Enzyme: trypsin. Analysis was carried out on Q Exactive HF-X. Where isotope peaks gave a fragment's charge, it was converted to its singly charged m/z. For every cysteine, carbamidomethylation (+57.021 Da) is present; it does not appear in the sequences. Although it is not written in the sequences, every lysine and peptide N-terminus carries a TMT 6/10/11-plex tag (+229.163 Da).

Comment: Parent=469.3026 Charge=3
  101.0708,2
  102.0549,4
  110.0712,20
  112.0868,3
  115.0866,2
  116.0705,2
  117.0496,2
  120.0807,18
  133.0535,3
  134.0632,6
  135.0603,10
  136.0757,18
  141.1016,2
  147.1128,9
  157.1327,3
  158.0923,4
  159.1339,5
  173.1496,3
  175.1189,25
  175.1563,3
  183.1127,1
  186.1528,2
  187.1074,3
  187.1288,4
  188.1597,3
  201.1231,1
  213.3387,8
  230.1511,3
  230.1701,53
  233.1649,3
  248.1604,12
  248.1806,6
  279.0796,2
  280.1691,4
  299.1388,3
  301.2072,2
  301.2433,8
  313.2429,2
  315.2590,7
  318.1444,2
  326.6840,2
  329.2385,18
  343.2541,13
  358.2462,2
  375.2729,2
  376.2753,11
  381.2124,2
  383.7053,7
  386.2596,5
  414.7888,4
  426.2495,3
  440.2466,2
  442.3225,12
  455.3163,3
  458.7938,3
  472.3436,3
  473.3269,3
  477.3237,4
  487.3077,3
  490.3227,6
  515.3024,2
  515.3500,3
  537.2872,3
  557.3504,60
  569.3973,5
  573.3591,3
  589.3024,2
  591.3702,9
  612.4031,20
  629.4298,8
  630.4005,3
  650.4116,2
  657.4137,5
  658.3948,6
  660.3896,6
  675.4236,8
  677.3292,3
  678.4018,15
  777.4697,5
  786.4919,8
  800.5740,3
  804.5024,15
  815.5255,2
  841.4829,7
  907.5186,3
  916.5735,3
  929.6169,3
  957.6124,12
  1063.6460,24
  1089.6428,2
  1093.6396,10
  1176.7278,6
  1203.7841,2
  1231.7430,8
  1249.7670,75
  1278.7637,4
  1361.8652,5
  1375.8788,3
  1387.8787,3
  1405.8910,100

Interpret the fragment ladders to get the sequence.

Precursor neutral mass is 1404.886 Da (m/z 469.3026, charge state 3+).

Starting from water plus a proton (19.018), the y series reads from the C-terminus:
y1 175.1189: +156.1011 = R
y3 629.4298: +454.3109 = tentatively K(+229.16) + P, order unknown
y? 815.5255: +186.0957 = tentatively W, or S + V, order unknown
y? 916.5735: +101.0480 = T
y? 1063.6460: +147.0725 = F
Remaining mass between the last y ion and MH+: 342.25 = L/I with the terminal +229.16

Here is the b series, read from the N-terminus and starting from a proton (1.007):
b1 343.2541: +342.2468 = L/I with the terminal +229.16
b2 490.3227: +147.0686 = F
b3 591.3702: +101.0475 = T
b4 678.4018: +87.0316 = S
b5 777.4697: +99.0679 = V
Between the last b ion and the whole peptide (MH+ - H2O): 610.41 = a gap, not read here

The steps fix LFTSV[gap 454.3109]R, where a mass stands for residues that they leave open. L is written for L/I.

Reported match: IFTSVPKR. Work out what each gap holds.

- PK(+229.16): calculated 454.311, observed 454.3109
Whole peptide: calculated 1404.886 Da, measured 1404.886.

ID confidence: 99%
Fragment ions: 1405.8910 (precursor); 230.1701 (cleaved tag); 175.1189 (y1); 1063.6460 (y7); 612.4031 (y3-NH3); 120.0807 (immonium F); 678.4018 (b4); 343.2541 (b1); 591.3702 (b3); 629.4298 (y3); 315.2590 (a1); 660.3896 (b4-H2O); 490.3227 (b2); 777.4697 (b5); 158.0923 (y1-NH3); 573.3591 (b3-H2O); 458.7938 (y6 2+); 916.5735 (y6); 515.3500 (y2-NH3); 112.0868 (immonium R-NH3); 650.4116 (a4); 815.5255 (y5)